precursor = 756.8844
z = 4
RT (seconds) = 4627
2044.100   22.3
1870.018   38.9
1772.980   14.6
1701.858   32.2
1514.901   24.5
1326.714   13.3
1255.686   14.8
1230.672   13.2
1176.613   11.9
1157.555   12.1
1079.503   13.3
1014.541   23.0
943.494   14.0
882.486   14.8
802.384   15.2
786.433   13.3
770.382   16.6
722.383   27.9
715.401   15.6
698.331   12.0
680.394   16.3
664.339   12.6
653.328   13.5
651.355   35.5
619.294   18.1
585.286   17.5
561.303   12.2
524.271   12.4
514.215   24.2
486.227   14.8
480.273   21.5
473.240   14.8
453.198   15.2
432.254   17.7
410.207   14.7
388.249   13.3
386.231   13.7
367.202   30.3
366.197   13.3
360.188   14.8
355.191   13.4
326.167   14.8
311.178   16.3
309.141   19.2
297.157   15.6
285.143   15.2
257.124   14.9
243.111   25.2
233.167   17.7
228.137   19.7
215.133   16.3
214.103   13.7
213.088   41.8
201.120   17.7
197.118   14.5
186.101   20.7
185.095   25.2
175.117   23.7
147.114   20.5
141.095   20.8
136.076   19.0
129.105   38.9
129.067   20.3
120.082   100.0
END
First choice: KKMPDSDVAGQANVFIFPDLEAGNIGYK
Confidence: 0.90
Other contenders: n/a
PTMs: none | Calculated monoisotopic mass: 3023.5063 Da | Precursor error: +0.7 ppm | Share of listed intensity explained: 39% | Measured neutral mass: 3023.508 Da
Identified fragments:
imm(F): 120.082
b2 2+: 129.105
imm(Y): 136.076
y1: 147.114
internal-VAG: 228.137
internal-AGN: 243.111
internal-AGQ: 257.124
y3: 367.202
b12 3+: 410.207
internal-IFPD: 473.240
y4: 480.273
internal-PDSDV: 514.215
y6: 651.355
y12-H2O 2+: 653.328
y7: 722.383
b7: 802.384
b11: 1157.555
y11: 1176.613
b16: 1701.858

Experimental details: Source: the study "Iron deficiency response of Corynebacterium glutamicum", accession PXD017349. Species sampled: Corynebacterium glutamicum ATCC 13032. The sample: strain: ATCC 13032; genotype: wild type; material: cells; medium: glucose minimal medium; time: late exponential phase; treatment: regular iron; dose: 36 µM iron. The protease here was trypsin. Spectra were acquired on TripleTOF 6600.